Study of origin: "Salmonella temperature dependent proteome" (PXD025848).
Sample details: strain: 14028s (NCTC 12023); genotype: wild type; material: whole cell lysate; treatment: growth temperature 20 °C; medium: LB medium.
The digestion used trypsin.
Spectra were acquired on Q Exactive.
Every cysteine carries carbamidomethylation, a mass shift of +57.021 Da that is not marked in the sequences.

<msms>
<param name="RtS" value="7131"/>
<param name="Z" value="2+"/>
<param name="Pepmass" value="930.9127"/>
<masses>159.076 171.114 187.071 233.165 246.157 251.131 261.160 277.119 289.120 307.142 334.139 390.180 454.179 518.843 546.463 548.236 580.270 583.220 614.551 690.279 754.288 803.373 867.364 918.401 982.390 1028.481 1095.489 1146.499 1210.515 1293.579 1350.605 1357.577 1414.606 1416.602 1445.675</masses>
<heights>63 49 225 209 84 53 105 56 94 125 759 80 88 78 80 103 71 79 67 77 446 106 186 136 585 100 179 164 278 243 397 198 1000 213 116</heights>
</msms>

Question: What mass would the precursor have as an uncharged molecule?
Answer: That works out to 1859.811 Da: (m/z − 1.00728) × 2.

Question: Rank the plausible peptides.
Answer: GEFIGFDIDLGNEM[+15.9949]CK 99%

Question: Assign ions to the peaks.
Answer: 159.076 [a2], 171.114 [internal-IG], 187.071 [b2], 233.165 [internal-FI-CO], 261.160 [internal-FI], 277.119 [internal-EF], 307.142 [y2], 334.139 [b3], 390.180 [y3-CH4SO], 454.179 [y3], 548.236 [y9^2], 583.220 [y4], 754.288 [y6], 803.373 [y7-CH4SO], 867.364 [y7], 918.401 [y8-CH4SO], 982.390 [y8], 1095.489 [y9], 1210.515 [y10], 1293.579 [y11-CH4SO], 1350.605 [y12-CH4SO], 1357.577 [y11], 1414.606 [y12]

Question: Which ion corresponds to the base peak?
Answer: Ion y12 is the peak at m/z 1414.606: the last 12 residues (GFDIDLGNEMCK), charge 1+.

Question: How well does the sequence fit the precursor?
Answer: Expected m/z 930.9108; deviation +2.1 ppm.

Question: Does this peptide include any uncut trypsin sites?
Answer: It has none.